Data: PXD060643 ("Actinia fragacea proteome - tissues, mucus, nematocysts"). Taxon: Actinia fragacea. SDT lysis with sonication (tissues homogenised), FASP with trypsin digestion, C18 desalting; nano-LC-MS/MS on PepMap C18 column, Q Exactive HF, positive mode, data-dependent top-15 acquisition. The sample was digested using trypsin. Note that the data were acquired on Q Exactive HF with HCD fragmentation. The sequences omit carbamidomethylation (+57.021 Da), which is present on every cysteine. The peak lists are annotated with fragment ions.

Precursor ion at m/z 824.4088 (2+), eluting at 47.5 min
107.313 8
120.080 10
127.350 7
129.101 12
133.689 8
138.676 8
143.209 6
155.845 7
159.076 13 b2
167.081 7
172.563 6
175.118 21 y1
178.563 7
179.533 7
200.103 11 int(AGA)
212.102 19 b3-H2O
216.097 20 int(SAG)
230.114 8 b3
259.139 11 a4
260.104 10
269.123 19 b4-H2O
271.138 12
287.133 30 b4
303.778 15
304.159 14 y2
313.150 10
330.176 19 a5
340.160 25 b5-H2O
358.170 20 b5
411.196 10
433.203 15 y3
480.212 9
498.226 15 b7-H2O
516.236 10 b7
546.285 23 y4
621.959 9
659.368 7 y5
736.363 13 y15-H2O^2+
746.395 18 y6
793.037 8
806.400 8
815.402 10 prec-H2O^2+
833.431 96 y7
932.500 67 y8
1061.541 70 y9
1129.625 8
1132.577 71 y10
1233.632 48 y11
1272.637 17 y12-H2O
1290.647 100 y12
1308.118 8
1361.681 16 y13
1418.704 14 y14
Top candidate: ASAGAGTAEVSSILEER
Confidence: firm, 99%
Modified residues: none
Backbone bonds with an ion: 15 of 16
Termini: one end was not made by the enzyme